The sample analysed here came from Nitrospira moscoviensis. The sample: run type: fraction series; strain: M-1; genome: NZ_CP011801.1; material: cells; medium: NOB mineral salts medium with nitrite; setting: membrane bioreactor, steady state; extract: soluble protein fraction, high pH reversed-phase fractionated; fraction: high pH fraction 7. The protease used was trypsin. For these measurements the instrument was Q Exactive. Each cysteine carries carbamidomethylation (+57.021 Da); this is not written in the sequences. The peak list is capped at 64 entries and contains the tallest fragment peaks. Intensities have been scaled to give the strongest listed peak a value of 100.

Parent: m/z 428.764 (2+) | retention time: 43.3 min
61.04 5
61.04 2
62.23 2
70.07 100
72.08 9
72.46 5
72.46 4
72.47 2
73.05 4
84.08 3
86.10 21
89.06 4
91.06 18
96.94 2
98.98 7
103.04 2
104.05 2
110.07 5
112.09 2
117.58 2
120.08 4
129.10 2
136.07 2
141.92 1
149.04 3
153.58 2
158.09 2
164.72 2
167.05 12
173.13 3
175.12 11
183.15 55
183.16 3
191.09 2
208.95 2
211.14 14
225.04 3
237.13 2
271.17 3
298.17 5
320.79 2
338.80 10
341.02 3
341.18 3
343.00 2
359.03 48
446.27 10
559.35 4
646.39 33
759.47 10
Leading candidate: PLSISALR
Confidence in the match: very high, 98%
Modifications: none | Chemical formula: C38H69N11O11 | Theoretical neutral mass: 855.5178 Da | Explained intensity: 59% | Backbone bonds with an ion: 5 of 7 | From protein: Uncharacterized protein (NITMOv2_4475, A0A0K2GIZ3) | Neutral mass: 855.513 Da | Residues the ladder does not order: S5-L7
Fragment annotation:
175.12,y1
446.27,y4
559.35,y5
646.39,y6
759.47,y7
211.14,b2
298.17,b3
158.09,y1-NH3
271.17,y2-NH3
183.15,a2
70.07,Imm-P
86.10,Imm-L/I
112.09,Imm-R-NH3